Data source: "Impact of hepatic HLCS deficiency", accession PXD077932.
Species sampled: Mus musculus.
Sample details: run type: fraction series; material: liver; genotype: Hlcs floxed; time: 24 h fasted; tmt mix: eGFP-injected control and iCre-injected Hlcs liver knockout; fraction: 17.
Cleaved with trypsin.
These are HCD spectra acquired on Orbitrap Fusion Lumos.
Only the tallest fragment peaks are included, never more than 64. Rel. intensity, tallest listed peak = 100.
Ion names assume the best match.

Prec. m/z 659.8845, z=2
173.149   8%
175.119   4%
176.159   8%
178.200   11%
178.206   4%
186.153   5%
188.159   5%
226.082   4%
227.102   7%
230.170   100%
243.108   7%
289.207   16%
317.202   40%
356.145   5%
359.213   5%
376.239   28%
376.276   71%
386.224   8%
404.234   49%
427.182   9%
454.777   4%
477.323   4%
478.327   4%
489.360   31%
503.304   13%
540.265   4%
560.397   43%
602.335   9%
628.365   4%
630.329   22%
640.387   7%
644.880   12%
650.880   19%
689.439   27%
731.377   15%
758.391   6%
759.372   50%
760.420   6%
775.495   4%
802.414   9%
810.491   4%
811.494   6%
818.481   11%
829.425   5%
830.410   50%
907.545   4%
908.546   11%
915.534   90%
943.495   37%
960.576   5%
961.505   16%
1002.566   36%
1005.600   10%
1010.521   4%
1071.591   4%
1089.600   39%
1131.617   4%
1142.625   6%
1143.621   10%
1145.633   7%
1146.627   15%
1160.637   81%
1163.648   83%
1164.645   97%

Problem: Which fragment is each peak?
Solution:
ion	m/z
y(1) +K[TMT6plex]	376.276
y(2) +L	489.360
y(3) +A	560.397
y(4) +E	689.439
y(5) +E	818.481
y(6) +P	915.534
y(7) +S	1002.566
b(1) +[TMT6plex]-S	317.202
b(2) +S	404.234
b(4) +PE	630.329
b(5) +E	759.372
b(6) +A	830.410
b(7) +L	943.495
b(2)-H2O	386.224
a(1)	289.207
a(2)	376.239
a(4)	602.335
a(5)	731.377
a(6)	802.414
p-H2O²⁺	650.880
int. PE	227.102
int. PEE	356.145
int. PEEA	427.182
int. PEEAL	540.265
tag ion	230.170

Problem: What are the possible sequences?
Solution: [TMT6plex]-SSPEEALK[TMT6plex], probability 0.99